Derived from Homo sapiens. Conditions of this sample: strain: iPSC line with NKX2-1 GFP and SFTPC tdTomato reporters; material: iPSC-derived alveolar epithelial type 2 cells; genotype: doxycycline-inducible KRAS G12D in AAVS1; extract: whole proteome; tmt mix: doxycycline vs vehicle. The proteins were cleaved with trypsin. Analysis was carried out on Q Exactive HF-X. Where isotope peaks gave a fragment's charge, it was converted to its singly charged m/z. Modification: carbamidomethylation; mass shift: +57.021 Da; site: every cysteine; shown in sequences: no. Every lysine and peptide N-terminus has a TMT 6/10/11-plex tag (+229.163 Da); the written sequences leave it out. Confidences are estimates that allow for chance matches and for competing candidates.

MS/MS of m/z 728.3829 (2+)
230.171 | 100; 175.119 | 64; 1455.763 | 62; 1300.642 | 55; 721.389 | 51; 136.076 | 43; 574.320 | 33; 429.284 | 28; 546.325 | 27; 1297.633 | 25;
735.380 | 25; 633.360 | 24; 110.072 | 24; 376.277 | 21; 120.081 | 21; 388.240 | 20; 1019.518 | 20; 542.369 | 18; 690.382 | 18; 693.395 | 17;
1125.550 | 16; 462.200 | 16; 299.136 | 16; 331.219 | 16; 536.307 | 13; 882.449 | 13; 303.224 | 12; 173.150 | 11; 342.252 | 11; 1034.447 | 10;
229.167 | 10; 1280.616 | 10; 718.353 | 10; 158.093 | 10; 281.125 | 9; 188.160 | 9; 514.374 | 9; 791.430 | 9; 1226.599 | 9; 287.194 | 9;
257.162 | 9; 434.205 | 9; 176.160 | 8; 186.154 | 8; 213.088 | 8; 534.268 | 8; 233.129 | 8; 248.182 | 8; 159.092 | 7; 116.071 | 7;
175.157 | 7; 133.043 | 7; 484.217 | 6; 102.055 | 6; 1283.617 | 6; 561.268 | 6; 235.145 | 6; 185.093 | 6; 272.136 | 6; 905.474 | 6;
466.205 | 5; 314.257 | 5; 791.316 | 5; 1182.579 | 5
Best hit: TGWFPSNYVR (confidence 99%)
Modified residues: only the fixed ones; Formula: C66[13C]4H99N16[15N]O17; Theoretical neutral mass: 1454.7509 Da; Intensity explained: 59%; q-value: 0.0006; Order taken from the database: P5-S6
Fragment matches:
| m/z | ion |
|---|---|
| 120.081 | immonium F |
| 136.076 | immonium Y |
| 158.093 | y1-NH3 |
| 159.092 | immonium W |
| 175.119 | y1 |
| 230.171 | cleaved tag |
| 257.162 | y2-NH3 |
| 281.125 | PSN-H2O internal |
| 299.136 | PSN internal |
| 303.224 | a1 |
| 331.219 | b1 |
| 388.240 | b2 |
| 462.200 | PSNY internal |
| 534.268 | y4-NH3 |
| 546.325 | a3 |
| 561.268 | PSNYV internal |
| 574.320 | b3 |
| 693.395 | a4 |
| 718.353 | y6-NH3 |
| 721.389 | b4 |
| 735.380 | y6 |
| 882.449 | y7 |
| 905.474 | b6 |
| 1019.518 | b7 |
| 1125.550 | y9 |
| 1182.579 | b8 |
| 1455.763 | p |